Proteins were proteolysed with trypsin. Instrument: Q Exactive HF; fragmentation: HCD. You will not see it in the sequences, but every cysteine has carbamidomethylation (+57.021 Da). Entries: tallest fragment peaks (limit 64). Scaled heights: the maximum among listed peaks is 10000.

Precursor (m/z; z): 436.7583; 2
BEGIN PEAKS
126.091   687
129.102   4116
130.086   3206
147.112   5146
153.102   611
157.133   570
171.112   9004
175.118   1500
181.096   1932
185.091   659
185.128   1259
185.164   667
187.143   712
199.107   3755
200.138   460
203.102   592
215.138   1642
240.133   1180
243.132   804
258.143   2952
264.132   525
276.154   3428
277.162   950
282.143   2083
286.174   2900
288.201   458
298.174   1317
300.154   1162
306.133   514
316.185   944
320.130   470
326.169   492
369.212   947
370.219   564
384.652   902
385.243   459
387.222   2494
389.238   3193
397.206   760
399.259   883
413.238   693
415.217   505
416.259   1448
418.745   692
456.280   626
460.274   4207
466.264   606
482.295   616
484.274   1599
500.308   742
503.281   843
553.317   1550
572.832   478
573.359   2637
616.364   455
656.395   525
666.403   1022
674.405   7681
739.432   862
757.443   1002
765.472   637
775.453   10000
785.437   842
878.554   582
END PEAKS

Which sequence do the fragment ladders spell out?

Precursor: m/z 436.7583; charge: 2+; neutral mass: 871.502 Da.

Series: y; read from: C-terminus; start: water plus a proton (19.018):
y1 147.112: +128.094 = K
y2 276.154: +129.042 = E
y3 389.238: +113.084 = L/I
y4 460.274: +71.036 = A
y5 573.359: +113.085 = L/I
y6 674.405: +101.046 = T
y7 775.453: +101.048 = T
End of the y ladder to MH+: 97.06 = P

b series, N-terminal end first, starting from the mass of a proton (1.007):
b2 199.107: +198.100 = a gap that may be P + T (this step gives no order)
b3 300.154: +101.047 = T
b4 413.238: +113.084 = L/I
b5 484.274: +71.036 = A
The whole peptide (MH+ - H2O) lies 370.22 above the last b ion, matching a gap, not read here

Calculated mass 871.501 Da; matched peptide PTTLALEK. The masses do not tell L from I, so that choice is not read from the ladders.

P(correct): 99%
Peak labels: 129.10 (y1-H2O), 130.09 (y1-NH3), 147.11 (y1), 157.13 (int(LA-CO)), 171.11 (a2), 181.10 (b2-H2O), 185.09 (int(TT-H2O)), 185.13 (int(LA)), 187.14 (int(TL-CO)), 199.11 (b2), 203.10 (int(TT)), 215.14 (int(TL)), 243.13 (int(LE)), 258.14 (y2-H2O), 276.15 (y2), 282.14 (b3-H2O), 286.17 (int(TLA)), 298.17 (int(TTL-H2O)), 300.15 (b3), 316.19 (int(TTL)), 385.24 (a4), 387.22 (int(TTLA)), 389.24 (y3), 399.26 (int(TLAL)), 413.24 (b4), 456.28 (a5), 460.27 (y4), 466.26 (b5-H2O), 484.27 (b5), 573.36 (y5), 656.40 (y6-H2O), 674.41 (y6), 757.44 (y7-H2O), 775.45 (y7)